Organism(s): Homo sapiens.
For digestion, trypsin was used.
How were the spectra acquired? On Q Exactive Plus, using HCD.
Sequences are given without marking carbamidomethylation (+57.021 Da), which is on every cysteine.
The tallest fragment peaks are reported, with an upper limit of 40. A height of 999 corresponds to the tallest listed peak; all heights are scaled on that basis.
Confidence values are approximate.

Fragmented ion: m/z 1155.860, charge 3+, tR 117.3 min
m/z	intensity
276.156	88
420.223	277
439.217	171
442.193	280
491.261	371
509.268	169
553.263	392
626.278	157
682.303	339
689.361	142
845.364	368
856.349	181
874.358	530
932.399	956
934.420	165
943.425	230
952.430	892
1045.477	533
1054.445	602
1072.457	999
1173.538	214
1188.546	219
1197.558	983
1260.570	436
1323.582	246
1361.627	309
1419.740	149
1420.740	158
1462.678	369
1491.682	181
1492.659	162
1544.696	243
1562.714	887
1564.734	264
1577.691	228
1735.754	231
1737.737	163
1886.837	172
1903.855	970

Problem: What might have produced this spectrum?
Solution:
  GPASDYGPEPTPPGPAAPAGTDTTSQLSYENYEK (confident, 99%)

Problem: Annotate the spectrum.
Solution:
y2 276.156
int(PPGPA) 420.223
y3 439.217
int(PAGTD) 442.193
int(PPGPAA) 491.261
y4 553.263
y5 682.303
y6 845.364
b9-H2O 856.349
b9 874.358
y7 932.399
y17-H2O++ 943.425
y17++ 952.430
y8 1045.477
b11-H2O 1054.445
b11 1072.457
y9 1173.538
y23-H2O++ 1188.546
y23++ 1197.558
y10 1260.570
b14 1323.582
y11 1361.627
y12 1462.678
b16 1491.682
b17-H2O 1544.696
b17 1562.714
y13 1577.691
y15 1735.754
y17-NH3 1886.837
y17 1903.855

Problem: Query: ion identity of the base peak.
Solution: The signal at m/z 1072.457 corresponds to b11, namely the first 11 residues (GPASDYGPEPT), charge 1+.